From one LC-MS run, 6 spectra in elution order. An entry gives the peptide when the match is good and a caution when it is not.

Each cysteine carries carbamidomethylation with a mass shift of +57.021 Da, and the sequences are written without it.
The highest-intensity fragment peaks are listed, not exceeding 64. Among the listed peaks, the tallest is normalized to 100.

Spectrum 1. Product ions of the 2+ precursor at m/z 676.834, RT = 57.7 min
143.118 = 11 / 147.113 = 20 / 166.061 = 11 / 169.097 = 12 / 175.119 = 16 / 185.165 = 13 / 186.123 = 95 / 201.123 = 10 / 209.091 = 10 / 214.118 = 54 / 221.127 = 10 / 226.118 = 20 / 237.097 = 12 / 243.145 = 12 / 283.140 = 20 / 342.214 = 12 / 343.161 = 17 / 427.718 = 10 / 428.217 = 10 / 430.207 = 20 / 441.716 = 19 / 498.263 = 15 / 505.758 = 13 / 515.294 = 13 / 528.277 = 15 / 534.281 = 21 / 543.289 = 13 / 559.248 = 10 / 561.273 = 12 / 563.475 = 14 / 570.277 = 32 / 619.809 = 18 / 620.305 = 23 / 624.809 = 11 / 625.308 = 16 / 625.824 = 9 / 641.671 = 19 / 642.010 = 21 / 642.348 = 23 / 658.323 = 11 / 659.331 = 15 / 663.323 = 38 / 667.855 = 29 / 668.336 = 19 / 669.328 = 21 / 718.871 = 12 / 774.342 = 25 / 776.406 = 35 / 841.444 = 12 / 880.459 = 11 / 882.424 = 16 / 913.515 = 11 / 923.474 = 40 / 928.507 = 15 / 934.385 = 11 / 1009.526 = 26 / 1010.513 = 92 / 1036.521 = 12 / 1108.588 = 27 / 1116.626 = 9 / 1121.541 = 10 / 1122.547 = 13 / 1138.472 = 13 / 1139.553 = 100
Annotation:
147.113 → y1
186.123 → a2
214.118 → b2
343.161 → b3
505.758 → y8^2+
534.281 → y4
559.248 → b5-H2O
561.273 → y9-H2O^2+
570.277 → y9^2+
619.809 → y10^2+
620.305 → y10^2+ M+1
663.323 → y5
776.406 → y6
923.474 → y7
1010.513 → y8
1121.541 → y9-H2O
1122.547 → y9-H2O M+1
1139.553 → y9
Top candidate: NVESFLEACRK (99%)
Modifications: only the fixed ones
Share of listed intensity explained: 48%
Taxon: Homo sapiens

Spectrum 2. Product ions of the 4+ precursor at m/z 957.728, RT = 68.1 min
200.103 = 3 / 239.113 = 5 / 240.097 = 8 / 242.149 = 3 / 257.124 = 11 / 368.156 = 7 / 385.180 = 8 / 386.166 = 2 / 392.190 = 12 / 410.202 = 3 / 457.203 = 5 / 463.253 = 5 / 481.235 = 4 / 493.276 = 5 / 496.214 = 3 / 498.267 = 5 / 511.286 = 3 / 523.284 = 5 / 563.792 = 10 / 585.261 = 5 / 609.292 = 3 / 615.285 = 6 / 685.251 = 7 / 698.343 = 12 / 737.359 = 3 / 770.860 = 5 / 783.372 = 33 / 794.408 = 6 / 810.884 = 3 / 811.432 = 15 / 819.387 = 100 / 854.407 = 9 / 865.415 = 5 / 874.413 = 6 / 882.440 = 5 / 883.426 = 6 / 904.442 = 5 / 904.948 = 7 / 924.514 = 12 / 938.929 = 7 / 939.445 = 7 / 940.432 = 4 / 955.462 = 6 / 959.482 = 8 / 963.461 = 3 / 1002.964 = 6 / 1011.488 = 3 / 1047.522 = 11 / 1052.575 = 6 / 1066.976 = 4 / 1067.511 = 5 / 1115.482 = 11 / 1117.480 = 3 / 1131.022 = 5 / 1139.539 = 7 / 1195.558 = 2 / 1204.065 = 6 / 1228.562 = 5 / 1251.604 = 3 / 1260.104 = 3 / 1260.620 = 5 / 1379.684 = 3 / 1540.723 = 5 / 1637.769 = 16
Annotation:
200.103 → b2
242.149 → internal QL
257.124 → internal QQ
368.156 → internal QQE-H2O
385.180 → internal QQQ
386.166 → internal QQE
392.190 → y7^2+
410.202 → y11^3+
457.203 → b4
498.267 → internal LQQQ
523.284 → internal PPSQL
585.261 → b5
615.285 → y5
698.343 → b6
770.860 → y14^2+
783.372 → y7
794.408 → b7-NH3
810.884 → y15-NH3^2+
811.432 → b7
819.387 → y15^2+
854.407 → y8
874.413 → y16-H2O^2+
883.426 → y16^2+
924.514 → b8
938.929 → y17-NH3^2+
955.462 → y9
1002.964 → y18-NH3^2+
1011.488 → y18^2+
1052.575 → b9
1066.976 → y19-NH3^2+
1115.482 → y10
1131.022 → y20-NH3^2+
1139.539 → y20^2+
1228.562 → y11
1251.604 → y22-NH3^2+
1260.104 → y22^2+
1379.684 → y24-H2O^2+
1540.723 → y14
1637.769 → y15
Top candidate: AQQEQLLLQKQ[Deamidated]LQQQQQQPPSQLCTAPASSHER (30%); or AQQEQLLLQKQLQQQQQQPPSQLCTAPASSHER selected as M+1 (25%); or AQQEQLLLQKQLQ[Deamidated]QQQQQPPSQLCTAPASSHER (20%); or something else (25%)

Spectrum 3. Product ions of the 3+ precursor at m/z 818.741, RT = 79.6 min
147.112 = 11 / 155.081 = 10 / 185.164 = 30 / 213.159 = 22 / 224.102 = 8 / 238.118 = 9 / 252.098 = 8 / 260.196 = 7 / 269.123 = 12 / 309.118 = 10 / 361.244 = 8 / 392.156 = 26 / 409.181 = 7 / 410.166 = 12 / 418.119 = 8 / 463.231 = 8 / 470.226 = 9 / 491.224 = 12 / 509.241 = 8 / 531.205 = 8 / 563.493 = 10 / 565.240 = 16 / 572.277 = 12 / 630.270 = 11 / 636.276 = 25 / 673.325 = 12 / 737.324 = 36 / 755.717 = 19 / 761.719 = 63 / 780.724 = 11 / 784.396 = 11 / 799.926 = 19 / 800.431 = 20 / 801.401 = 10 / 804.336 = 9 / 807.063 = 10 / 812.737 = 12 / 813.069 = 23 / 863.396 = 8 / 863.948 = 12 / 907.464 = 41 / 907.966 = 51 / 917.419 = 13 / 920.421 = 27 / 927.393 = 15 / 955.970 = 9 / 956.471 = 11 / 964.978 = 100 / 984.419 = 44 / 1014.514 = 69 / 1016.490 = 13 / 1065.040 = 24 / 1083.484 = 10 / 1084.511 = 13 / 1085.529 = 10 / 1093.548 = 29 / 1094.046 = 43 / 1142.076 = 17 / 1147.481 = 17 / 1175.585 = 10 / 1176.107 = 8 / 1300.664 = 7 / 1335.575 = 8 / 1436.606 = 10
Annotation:
147.112 → y1
252.098 → b3-NH3
260.196 → y2
269.123 → b3
309.118 → b4-NH3
361.244 → y3
409.181 → b5-H2O
410.166 → b5-NH3
470.226 → internal PGTVD
761.719 → y20^3+
780.724 → y21^3+
799.926 → y13^2+
800.431 → y13^2+ M+1
812.737 → precursor-H2O^3+
813.069 → precursor-NH3^3+
863.948 → y14^2+
907.464 → y15^2+
907.966 → y15^2+ M+1
955.970 → y16-H2O^2+
956.471 → y16-NH3^2+
964.978 → y16^2+
1014.514 → y17^2+
1065.040 → y18^2+
1093.548 → y19^2+
1094.046 → y19^2+ M+1
1142.076 → y20^2+
1300.664 → y10
Top candidate: NGPGTVDSQGQIEFLRCYATLK (99%)
Modifications: only the fixed ones
Share of listed intensity explained: 55%
Taxon: Homo sapiens

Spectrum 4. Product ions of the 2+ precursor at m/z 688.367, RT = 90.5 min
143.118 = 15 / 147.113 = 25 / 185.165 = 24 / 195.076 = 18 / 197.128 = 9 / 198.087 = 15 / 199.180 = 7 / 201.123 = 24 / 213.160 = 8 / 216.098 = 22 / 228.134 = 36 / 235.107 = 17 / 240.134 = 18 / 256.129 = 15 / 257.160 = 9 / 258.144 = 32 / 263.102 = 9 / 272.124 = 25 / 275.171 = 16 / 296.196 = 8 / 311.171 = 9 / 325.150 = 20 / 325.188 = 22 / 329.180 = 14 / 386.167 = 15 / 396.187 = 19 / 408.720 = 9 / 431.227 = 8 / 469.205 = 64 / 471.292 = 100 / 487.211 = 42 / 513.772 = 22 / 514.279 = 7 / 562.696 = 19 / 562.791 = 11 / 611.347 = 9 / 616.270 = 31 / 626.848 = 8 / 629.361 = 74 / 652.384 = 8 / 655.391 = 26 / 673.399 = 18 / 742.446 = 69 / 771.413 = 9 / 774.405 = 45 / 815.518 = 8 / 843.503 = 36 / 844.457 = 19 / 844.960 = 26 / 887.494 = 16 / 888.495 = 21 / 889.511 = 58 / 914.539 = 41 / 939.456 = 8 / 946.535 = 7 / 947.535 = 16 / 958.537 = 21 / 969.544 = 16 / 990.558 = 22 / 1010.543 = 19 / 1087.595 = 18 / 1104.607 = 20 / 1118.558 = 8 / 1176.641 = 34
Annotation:
147.113 → y1
197.128 → internal PV
198.087 → internal NT-H2O
216.098 → internal NT
228.134 → internal IN
256.129 → internal GTP
257.160 → y2-H2O
258.144 → y2-NH3
272.124 → b2
275.171 → y2
311.171 → internal INT-H2O
325.188 → internal PVQ
329.180 → internal INT
386.167 → b3
469.205 → b4-H2O
471.292 → y4
487.211 → b4
611.347 → y6-H2O
616.270 → b5-H2O
629.361 → y6
742.446 → y7
889.511 → y8
990.558 → y9
1104.607 → y10
Top candidate: [Carbamyl]-DINTFLGTPVQK (99%)
Modifications: carbamylation on the N-terminus
Share of listed intensity explained: 52%
Taxon: Homo sapiens

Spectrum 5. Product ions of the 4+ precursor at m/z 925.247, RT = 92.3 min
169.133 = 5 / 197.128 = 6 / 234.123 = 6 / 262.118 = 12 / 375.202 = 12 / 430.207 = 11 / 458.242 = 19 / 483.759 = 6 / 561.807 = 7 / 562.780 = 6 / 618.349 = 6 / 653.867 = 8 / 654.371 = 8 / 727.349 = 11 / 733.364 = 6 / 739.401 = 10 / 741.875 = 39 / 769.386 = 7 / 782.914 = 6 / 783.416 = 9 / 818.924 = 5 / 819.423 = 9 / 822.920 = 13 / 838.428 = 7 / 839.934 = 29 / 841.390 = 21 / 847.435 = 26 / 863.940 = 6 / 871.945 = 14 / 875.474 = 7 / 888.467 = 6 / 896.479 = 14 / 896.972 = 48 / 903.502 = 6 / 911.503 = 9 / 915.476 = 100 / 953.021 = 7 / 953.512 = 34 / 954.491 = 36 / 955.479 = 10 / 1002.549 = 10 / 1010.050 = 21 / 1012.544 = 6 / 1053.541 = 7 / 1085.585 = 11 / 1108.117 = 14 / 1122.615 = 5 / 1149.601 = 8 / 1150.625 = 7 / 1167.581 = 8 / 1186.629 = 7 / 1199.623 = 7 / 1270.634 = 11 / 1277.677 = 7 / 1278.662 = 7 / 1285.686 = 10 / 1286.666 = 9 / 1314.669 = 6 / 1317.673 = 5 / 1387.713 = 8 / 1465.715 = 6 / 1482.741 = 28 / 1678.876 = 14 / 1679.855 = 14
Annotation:
169.133 → internal VP-CO
197.128 → internal VP
234.123 → internal FN-CO
262.118 → internal FN
430.207 → internal PAFN
561.807 → b10^2+
618.349 → b11^2+
653.867 → b12^2+
654.371 → b12^2+ M+1
727.349 → y8
733.364 → y15-NH3^2+
739.401 → b14^2+
741.875 → y15^2+
782.914 → b15^2+
783.416 → b15^2+ M+1
838.428 → b16-H2O^2+
839.934 → y17^2+
841.390 → y9
847.435 → b16^2+
888.467 → b17-NH3^2+
896.479 → y18^2+
896.972 → b17^2+
953.021 → y19^2+
953.512 → b18^2+
1002.549 → y20^2+
1010.050 → b19^2+
1053.541 → y11
1108.117 → b21^2+
1122.615 → b10
1167.581 → y12
1314.669 → y13
1465.715 → y15-NH3
1482.741 → y15
1678.876 → y17
Top candidate: GVPLYRHIADLAGNSEVILPVPAFNVINGGSHAGNK selected as M+1 (90%)
Modifications: none
Share of listed intensity explained: 55%
Taxon: Homo sapiens

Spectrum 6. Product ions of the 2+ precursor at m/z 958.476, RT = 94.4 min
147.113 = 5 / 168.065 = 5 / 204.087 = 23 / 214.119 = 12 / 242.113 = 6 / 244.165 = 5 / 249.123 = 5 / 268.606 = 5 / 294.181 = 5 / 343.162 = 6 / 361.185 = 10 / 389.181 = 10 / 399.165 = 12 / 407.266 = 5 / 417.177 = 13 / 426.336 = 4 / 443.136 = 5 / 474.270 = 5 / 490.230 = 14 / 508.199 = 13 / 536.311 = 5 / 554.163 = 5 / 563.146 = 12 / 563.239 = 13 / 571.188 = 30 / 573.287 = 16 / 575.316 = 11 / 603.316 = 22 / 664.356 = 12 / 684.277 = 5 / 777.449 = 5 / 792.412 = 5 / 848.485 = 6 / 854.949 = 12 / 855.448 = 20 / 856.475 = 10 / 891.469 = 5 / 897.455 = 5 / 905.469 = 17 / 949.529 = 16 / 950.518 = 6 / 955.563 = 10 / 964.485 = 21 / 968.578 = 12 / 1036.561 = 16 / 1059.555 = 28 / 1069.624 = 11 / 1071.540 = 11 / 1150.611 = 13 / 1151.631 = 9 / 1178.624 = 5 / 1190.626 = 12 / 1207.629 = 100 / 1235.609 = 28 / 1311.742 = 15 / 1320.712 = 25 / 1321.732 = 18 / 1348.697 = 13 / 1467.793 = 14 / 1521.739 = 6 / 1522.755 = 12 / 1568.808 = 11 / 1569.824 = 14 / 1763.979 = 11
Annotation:
147.113 → y1
294.181 → y2
407.266 → y3
536.311 → y4
664.356 → y5
777.449 → y6
848.485 → y7
854.949 → y16-H2O^2+
855.448 → y16-NH3^2+
949.529 → y8
1036.561 → y9
1150.611 → y10
1190.626 → y11-NH3
1207.629 → y11
1320.712 → y12
1467.793 → y13
1568.808 → y14
1569.824 → y14 M+1
Top candidate: [Acetyl]-M[Oxidation]SATFIGNSTAIQELFK (99%)
Modifications: acetylation on the N-terminus and oxidation on M1
Share of listed intensity explained: 36%

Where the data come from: Sample origin: Homo sapiens. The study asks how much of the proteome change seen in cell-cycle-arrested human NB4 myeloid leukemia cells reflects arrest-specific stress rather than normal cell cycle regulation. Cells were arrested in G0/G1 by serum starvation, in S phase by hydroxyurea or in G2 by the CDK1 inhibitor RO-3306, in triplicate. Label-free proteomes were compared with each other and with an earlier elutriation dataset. Sample details: strain: NB4; material: cells; medium: RPMI-1640; method: label-free nanoLC-MS/MS, Q Exactive, Top10 HCD. The digestion used trypsin. Ion dissociation was performed by HCD.